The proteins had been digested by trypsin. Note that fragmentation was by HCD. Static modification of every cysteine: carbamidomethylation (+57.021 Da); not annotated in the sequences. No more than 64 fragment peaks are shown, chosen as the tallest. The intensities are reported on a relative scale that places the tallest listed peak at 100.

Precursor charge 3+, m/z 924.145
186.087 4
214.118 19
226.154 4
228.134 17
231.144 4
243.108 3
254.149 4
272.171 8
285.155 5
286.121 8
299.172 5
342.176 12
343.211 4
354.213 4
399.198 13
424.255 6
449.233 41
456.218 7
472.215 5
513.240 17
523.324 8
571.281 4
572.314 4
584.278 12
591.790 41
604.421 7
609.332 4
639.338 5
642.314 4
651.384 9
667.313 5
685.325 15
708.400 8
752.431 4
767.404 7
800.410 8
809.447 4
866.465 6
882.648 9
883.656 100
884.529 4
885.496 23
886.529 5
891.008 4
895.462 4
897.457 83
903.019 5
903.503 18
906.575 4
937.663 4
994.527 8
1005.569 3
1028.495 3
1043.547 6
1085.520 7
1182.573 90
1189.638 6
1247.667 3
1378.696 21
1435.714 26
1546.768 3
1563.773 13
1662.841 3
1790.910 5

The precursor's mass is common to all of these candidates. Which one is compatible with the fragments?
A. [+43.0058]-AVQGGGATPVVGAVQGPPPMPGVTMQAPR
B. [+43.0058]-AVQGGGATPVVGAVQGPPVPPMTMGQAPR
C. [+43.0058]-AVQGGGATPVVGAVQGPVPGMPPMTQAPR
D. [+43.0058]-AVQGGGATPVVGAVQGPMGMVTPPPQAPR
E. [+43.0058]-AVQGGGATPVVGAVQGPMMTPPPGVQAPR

Final answer: C, [+43.0058]-AVQGGGATPVVGAVQGPVPGMPPMTQAPR. Matched b and y ions by option: 15 for A, 16 for B, 23 for C, 15 for D and 15 for E.

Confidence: 99%
Peak labels:
186.087	internal QG
214.118	b2
228.134	internal VQ
243.108	internal QGG
254.149	internal GPV
272.171	y2
285.155	internal VQG
286.121	internal PGM
299.172	internal AVQ
342.176	b3
343.211	y3
399.198	b4
424.255	internal PVVGA
449.233	y8^2
456.218	b5
513.240	b6
523.324	internal PVVGAV
572.314	y5
584.278	b7
591.790	y11^2
667.313	b8-H2O
685.325	b8
800.410	y7
897.457	y8
1028.495	y9
1043.547	y21^2
1085.520	y10
1182.573	y11
1189.638	b14-H2O
1378.696	y13
1435.714	y14
1563.773	y15
1662.841	y16
1790.910	y18